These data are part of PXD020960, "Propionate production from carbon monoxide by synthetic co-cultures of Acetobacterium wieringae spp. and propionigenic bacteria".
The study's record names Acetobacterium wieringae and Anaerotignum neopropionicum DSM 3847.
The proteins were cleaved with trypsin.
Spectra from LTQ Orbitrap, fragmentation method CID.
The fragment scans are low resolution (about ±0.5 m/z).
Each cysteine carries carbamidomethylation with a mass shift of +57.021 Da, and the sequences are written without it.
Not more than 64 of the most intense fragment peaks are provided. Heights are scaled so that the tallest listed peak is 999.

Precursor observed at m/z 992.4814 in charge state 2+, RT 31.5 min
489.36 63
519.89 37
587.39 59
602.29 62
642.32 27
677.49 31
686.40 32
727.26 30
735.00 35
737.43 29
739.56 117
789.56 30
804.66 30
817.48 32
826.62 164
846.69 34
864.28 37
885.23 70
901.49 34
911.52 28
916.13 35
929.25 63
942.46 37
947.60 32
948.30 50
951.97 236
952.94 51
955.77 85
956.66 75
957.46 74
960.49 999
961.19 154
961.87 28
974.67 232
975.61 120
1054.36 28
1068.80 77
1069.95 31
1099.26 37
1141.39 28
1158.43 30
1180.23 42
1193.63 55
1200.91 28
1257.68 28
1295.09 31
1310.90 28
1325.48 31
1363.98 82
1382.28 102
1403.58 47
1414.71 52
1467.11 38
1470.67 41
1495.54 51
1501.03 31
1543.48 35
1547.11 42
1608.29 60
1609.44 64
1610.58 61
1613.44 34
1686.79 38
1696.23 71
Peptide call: AGM[+15.9949]NVNANQLESHLLSGGR [probable, 90%]
Formula: C80H134N28O29S
Monoisotopic mass: 1982.9592 Da
Bonds covered: 6 of 18
Taxon: Anaerotignum neopropionicum
Precursor neutral mass: 1982.948 Da
Order taken from the database: A1-A7, N8-Q9, L14-R19
Assigned peaks: {"602.29": "y6", "739.56": "y7", "826.62": "y8", "955.77": "y9", "1068.80": "y10", "1069.95": "y10+i", "1310.90": "y12", "1363.98": "y13-H2O"}